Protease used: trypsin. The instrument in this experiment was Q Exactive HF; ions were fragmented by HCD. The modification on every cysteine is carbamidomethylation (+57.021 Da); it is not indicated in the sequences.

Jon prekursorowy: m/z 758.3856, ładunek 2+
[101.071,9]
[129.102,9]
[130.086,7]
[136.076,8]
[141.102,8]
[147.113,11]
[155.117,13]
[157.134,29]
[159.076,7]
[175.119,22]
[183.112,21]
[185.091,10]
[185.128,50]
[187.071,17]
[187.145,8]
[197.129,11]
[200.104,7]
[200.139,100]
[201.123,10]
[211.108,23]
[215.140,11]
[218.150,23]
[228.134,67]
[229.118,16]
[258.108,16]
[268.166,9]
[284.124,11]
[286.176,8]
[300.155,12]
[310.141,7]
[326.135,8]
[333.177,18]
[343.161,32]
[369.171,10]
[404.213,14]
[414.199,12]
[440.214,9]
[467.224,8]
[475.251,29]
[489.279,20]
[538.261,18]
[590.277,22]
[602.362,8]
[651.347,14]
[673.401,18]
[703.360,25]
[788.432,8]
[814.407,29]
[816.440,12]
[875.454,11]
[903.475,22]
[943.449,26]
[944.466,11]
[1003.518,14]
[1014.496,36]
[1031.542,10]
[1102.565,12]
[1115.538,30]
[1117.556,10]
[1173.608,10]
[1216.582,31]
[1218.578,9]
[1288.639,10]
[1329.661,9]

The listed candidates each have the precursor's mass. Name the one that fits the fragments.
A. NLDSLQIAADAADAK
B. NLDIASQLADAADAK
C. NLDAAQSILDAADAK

NLDAAQSILDAADAK, candidate C. The counts of b and y ions that match are 10 for A, 10 for B and 16 for C.

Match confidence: confident
Assignments:
| m/z | ion |
|---|---|
| 101.071 | immonium Q |
| 129.102 | y1-H2O |
| 130.086 | y1-NH3 |
| 147.113 | y1 |
| 159.076 | internal DA-CO |
| 187.071 | internal DA |
| 200.104 | internal AQ |
| 200.139 | a2 |
| 201.123 | y2-NH3 |
| 211.108 | b2-NH3 |
| 218.150 | y2 |
| 228.134 | b2 |
| 229.118 | internal LD |
| 258.108 | internal DAA |
| 300.155 | internal LDA |
| 326.135 | b3-NH3 |
| 333.177 | y3 |
| 343.161 | b3 |
| 404.213 | y4 |
| 414.199 | b4 |
| 467.224 | b5-H2O |
| 475.251 | y5 |
| 590.277 | y6 |
| 703.360 | y7 |
| 816.440 | y8 |
| 903.475 | y9 |
| 1031.542 | y10 |
| 1102.565 | y11 |
| 1173.608 | y12 |
| 1288.639 | y13 |
Another precursor seems to contribute: LALTTAEYLAYER [z=2] - y1 175.119, b2 185.128, y4 538.261, y5 651.347, y6 814.407, y7 943.449, y9 1115.538, y10 1216.582, y11 1329.661